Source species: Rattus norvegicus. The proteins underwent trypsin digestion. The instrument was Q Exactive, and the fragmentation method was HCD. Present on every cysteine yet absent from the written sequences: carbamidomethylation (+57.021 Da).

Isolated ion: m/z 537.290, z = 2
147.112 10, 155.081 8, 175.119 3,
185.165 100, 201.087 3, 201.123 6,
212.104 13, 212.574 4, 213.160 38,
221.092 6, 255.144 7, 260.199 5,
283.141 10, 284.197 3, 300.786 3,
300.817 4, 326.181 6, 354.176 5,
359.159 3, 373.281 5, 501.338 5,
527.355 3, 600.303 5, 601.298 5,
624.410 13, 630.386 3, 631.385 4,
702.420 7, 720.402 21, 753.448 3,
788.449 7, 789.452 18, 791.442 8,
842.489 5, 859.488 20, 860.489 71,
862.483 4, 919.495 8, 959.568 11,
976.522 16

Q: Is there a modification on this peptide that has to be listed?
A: Negative.

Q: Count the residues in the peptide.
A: 11 residues in total.

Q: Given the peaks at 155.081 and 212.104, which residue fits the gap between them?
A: Here the gap is 57.023, a match for glycine (G) with its residue mass of 57.021.

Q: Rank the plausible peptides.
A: PGGAAPTIFSR [0.99]

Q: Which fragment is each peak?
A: 155.081 b2 | 175.119 y1 | 212.104 b3 | 255.144 a4 | 283.141 b4 | 326.181 a5 | 354.176 b5 | 720.402 y6 | 791.442 y7 | 862.483 y8 | 919.495 y9 | 976.522 y10

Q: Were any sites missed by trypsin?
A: It has none.

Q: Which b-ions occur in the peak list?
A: b2, b3, b4 and b5.

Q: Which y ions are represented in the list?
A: y1, y6, y7, y8, y9 and y10.